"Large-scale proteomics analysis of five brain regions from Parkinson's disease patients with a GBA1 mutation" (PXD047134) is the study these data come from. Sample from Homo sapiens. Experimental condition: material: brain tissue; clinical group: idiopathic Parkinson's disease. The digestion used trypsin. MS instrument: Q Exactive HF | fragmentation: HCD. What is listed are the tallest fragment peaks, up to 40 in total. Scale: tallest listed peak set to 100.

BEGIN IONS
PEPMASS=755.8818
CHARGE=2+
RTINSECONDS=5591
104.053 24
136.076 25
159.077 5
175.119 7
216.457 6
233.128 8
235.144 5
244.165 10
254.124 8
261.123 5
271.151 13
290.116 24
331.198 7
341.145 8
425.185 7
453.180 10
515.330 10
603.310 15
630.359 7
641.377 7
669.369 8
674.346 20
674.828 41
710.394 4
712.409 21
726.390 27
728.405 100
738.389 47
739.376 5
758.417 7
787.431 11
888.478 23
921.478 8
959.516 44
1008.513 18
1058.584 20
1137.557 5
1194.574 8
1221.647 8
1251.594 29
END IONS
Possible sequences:
#1 TGMYVATLAGSQSPK (very high)
Modifications: none
Calculated monoisotopic mass: 1509.7497 Da
Share of listed intensity explained: 38%
Bond coverage: 10 of 14
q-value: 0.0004
Measured neutral mass: 1509.749 Da
Annotation:
| m/z | ion |
|---|---|
| 104.053 | Imm-M |
| 136.076 | Imm-Y |
| 159.077 | b2 |
| 244.165 | y2 |
| 290.116 | b3 |
| 331.198 | y3 |
| 425.185 | a4 |
| 453.180 | b4 |
| 603.310 | y6 |
| 674.346 | y7 |
| 787.431 | y8 |
| 888.478 | y9 |
| 959.516 | y10 |
| 1058.584 | y11 |
| 1221.647 | y12 |